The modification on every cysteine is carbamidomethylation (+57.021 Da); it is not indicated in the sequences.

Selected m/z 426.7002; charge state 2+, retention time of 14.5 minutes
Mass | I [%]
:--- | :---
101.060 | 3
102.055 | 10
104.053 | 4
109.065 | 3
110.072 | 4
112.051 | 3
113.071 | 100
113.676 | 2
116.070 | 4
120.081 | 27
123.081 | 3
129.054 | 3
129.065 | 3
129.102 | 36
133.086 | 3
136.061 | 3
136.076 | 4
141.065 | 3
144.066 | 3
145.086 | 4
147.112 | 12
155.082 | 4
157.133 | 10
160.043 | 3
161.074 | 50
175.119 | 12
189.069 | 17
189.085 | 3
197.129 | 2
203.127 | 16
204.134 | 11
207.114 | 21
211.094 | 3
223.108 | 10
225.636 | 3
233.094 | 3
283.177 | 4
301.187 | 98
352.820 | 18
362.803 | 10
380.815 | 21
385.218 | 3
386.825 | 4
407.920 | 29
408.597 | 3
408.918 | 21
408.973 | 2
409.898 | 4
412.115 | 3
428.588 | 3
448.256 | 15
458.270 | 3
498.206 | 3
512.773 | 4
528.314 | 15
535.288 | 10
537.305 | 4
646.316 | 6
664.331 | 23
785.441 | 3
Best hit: GMESFPGK
Probability: 0.99
Modified residues: none
Chemical formula: C37H57N9O12S
Monoisotopic mass: 851.3847 Da
Precursor mass error: +1.3 ppm
Share of listed intensity explained: 45%
Order taken from the database: G1-M2
Assignments: {"y3": 301.187, "a2": 161.074, "y1-H2O": 129.102, "immonium F": 120.081, "y6": 664.331, "b2": 189.069, "y4": 448.256, "y1": 147.112, "y2": 204.134, "y5": 535.288, "immonium E": 102.055, "y6-H2O": 646.316, "y3-H2O": 283.177, "immonium M": 104.053}

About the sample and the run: The origin of the sample is Homo sapiens. Sample details: material: ejaculated spermatozoa. Proteolytic enzyme: trypsin. Method used for fragmentation: HCD.